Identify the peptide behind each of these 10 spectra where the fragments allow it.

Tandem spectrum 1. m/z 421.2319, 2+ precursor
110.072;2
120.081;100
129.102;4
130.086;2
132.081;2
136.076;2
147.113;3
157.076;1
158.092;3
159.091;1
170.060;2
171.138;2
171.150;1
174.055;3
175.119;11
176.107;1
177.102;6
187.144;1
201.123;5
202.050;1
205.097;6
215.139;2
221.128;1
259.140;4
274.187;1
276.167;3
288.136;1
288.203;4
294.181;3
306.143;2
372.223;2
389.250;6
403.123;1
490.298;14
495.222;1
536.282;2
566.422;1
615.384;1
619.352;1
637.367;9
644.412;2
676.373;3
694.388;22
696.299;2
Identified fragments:
175.12  y1
276.17  y2
389.25  y3
490.30  y4
637.37  y5
694.39  y6
205.10  b2
158.09  y1-NH3
259.14  y2-NH3
372.22  y3-NH3
619.35  y5-H2O
676.37  y6-H2O
177.10  a2
187.14  internal TL-CO
215.14  internal TL
288.14  internal GFT-H2O
306.14  internal GFT
120.08  immonium F
Hits:
1. FGFTLTR - 0.95
Modifications: none

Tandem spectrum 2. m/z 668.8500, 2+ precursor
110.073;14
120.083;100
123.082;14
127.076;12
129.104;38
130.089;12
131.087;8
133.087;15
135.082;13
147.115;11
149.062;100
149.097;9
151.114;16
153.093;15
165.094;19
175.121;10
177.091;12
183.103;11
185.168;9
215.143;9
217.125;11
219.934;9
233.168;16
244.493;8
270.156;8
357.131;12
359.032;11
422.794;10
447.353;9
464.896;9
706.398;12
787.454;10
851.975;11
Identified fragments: none made
Hits: unidentified

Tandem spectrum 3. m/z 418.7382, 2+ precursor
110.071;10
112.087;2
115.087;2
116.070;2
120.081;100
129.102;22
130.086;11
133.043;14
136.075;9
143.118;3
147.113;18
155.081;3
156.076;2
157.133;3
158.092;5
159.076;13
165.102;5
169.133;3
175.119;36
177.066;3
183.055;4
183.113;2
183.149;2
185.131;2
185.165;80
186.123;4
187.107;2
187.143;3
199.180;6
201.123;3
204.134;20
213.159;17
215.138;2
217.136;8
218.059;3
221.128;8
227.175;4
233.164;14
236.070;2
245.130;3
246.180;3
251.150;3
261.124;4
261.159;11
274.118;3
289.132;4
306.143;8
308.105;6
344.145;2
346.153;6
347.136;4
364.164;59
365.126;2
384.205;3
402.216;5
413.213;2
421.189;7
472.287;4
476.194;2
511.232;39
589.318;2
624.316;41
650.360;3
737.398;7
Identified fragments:
147.11  y1
204.13  y2
364.16  y3
511.23  y4
624.32  y5
737.40  y6
213.16  b2
129.10  y1-H2O
130.09  y1-NH3
186.12  y2-H2O
187.11  y2-NH3
346.15  y3-H2O
347.14  y3-NH3
185.17  a2
199.18  internal II-CO
218.06  internal C[Carbamidomethyl]G
227.18  internal II
233.16  internal IF-CO
261.16  internal IF
308.11  internal FC[Carbamidomethyl]
365.13  internal FC[Carbamidomethyl]G
421.19  internal IFC[Carbamidomethyl]
120.08  immonium F
133.04  immonium C(cam)
Hits:
1. VIIFC[Carbamidomethyl]GK - 0.98
Modifications: carbamidomethylation on C5

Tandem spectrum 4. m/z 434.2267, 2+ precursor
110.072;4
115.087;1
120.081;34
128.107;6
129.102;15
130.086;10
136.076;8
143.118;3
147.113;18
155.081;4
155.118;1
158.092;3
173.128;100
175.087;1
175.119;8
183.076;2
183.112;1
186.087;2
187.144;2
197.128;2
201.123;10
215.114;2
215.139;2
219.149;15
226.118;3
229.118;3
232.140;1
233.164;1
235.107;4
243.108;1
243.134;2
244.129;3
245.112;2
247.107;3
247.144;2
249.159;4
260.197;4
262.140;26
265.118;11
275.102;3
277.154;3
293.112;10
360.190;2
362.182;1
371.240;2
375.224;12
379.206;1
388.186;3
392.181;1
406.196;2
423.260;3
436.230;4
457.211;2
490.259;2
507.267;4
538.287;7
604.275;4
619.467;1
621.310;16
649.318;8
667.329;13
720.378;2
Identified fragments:
147.11  y1
262.14  y2
375.22  y3
538.29  y4
667.33  y5
201.12  b2
129.10  y1-H2O
130.09  y1-NH3
244.13  y2-H2O
245.11  y2-NH3
649.32  y5-H2O
183.11  b2-H2O
173.13  a2
215.14  internal IE-CO
229.12  internal LD
243.13  internal IE
249.16  internal YL-CO
265.12  internal EY-CO
275.10  internal EY-H2O
277.15  internal YL
293.11  internal EY
388.19  internal IEY-H2O
392.18  internal YLD
406.20  internal IEY
136.08  immonium Y
Hits:
1. SIEYLDK - 0.45
2. SLEYLDK - 0.45

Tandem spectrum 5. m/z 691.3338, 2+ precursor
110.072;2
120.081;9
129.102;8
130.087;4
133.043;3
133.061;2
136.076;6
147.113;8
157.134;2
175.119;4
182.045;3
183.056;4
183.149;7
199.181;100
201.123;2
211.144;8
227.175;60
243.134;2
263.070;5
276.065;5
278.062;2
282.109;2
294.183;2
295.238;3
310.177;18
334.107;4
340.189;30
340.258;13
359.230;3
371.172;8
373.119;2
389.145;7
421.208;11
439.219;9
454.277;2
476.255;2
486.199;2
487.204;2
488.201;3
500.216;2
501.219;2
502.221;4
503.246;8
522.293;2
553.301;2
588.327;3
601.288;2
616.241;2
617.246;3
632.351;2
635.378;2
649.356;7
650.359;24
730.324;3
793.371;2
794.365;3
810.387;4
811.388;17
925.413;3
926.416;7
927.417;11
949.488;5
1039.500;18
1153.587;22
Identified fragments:
175.12  y1
588.33  y4
949.49  y7
263.07  b2
334.11  b3
120.08  immonium F
Hits:
1. DM[Oxidation]AVFVDQWVR - 0.25

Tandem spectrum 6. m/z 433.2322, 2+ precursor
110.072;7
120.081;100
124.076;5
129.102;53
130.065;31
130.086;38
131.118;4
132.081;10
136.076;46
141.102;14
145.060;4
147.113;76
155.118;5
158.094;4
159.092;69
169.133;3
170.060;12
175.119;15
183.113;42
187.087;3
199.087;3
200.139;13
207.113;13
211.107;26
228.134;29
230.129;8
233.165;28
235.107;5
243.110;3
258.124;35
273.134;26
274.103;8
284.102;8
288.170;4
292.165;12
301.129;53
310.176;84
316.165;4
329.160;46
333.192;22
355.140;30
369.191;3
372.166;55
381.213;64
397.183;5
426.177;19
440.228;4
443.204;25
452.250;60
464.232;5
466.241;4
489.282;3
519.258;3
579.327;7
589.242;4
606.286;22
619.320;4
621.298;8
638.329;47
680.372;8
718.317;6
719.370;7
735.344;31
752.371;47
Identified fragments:
147.11  y1
310.18  y2
381.21  y3
452.25  y4
638.33  y5
752.37  y6
228.13  b2
129.10  y1-H2O
130.09  y1-NH3
292.17  y2-H2O
621.30  y5-NH3
735.34  y6-NH3
211.11  b2-NH3
397.18  b3-NH3
200.14  a2
207.11  internal AY-CO
230.13  internal WA-CO
235.11  internal AY
258.12  internal WA
273.13  internal NW-CO
301.13  internal NW
329.16  internal WAA
372.17  internal NWA
443.20  internal NWAA
136.08  immonium Y
159.09  immonium W
Hits:
1. INWAAYK - 0.98
Modifications: none; Source protein: ATP synthase subunit d, mitochondrial (LOC118272318, A0A2H1W3Y3); Position in protein: 51-57; Organism: Spodoptera frugiperda

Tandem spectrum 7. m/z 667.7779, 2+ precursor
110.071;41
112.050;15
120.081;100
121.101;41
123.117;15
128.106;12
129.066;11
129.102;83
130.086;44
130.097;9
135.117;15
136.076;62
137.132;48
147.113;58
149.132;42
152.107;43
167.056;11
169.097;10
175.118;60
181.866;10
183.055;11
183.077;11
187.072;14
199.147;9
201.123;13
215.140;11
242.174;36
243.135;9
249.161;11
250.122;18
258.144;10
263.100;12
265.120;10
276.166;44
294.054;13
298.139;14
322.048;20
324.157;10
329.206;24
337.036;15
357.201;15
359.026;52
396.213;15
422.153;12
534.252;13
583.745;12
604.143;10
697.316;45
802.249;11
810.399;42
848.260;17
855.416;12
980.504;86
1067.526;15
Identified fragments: none made
Hits: unknown

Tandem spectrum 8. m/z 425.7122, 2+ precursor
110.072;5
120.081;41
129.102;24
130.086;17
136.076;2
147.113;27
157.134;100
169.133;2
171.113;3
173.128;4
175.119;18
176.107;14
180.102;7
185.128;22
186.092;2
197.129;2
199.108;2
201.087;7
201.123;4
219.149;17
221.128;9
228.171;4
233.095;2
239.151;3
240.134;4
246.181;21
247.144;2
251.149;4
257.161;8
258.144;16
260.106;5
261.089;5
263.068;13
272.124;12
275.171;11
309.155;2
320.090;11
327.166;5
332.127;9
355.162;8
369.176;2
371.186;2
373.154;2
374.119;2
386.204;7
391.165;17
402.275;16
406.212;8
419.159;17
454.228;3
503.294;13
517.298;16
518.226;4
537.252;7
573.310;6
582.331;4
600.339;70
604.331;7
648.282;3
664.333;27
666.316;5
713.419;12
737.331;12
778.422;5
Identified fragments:
147.11  y1
275.17  y2
406.21  y3
537.25  y4
737.33  y6
185.13  b2
129.10  y1-H2O
130.09  y1-NH3
257.16  y2-H2O
258.14  y2-NH3
648.28  y5-H2O
157.13  a2
332.13  internal AEM
Hits:
1. IAEMMQK - 0.95
Modifications: none

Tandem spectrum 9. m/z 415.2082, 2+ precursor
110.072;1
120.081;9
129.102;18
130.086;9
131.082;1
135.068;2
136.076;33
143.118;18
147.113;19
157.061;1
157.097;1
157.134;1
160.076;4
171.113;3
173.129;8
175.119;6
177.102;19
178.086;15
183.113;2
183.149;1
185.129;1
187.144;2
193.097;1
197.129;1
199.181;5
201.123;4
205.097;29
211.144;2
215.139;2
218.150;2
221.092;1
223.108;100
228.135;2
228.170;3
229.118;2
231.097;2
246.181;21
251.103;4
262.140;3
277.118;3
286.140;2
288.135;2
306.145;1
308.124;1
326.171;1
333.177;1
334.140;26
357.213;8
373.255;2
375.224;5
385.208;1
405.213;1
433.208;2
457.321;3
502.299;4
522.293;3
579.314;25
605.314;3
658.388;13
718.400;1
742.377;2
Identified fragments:
147.11  y1
246.18  y2
375.22  y3
522.29  y4
579.31  y5
742.38  y6
251.10  b2
308.12  b3
129.10  y1-H2O
130.09  y1-NH3
228.17  y2-H2O
357.21  y3-H2O
223.11  a2
177.10  internal GF-CO
193.10  internal YG-CO
201.12  internal EV-CO
205.10  internal GF
221.09  internal YG
229.12  internal EV
277.12  internal FE
334.14  internal GFE
433.21  internal GFEV
120.08  immonium F
136.08  immonium Y
Hits:
1. SYGFEVK - 0.95
Modifications: none

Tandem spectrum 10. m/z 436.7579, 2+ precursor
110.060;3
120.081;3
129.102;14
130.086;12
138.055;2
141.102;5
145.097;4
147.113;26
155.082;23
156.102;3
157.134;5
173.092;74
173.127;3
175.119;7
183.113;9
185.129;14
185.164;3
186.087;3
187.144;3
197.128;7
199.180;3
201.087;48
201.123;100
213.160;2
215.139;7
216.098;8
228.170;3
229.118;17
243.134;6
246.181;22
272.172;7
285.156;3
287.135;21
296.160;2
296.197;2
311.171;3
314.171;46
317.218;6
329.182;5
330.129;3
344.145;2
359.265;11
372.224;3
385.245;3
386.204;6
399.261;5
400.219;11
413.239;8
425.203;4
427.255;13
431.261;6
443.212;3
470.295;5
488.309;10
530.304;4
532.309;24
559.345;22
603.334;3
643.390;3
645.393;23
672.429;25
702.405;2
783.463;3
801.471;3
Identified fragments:
147.11  y1
246.18  y2
359.27  y3
488.31  y4
559.35  y5
672.43  y6
801.47  y7
201.09  b2
314.17  b3
129.10  y1-H2O
130.09  y1-NH3
228.17  y2-H2O
470.30  y4-H2O
783.46  y7-H2O
296.16  b3-H2O
173.09  a2
157.13  internal LA-CO
185.13  internal LA
185.16  internal LV-CO
213.16  internal LV
215.14  internal EL-CO
243.13  internal EL
413.24  internal AELV
427.26  internal LAEL
443.21  internal ELAE
Hits:
1. AELAELVK - 0.99
Modifications: none

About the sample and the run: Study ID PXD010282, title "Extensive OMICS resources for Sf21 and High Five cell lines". The study's record names Spodoptera frugiperda and Trichoplusia ni. Peptides were generated by digestion with trypsin. The software merged each recognised isotope cluster into one peak at charge 1.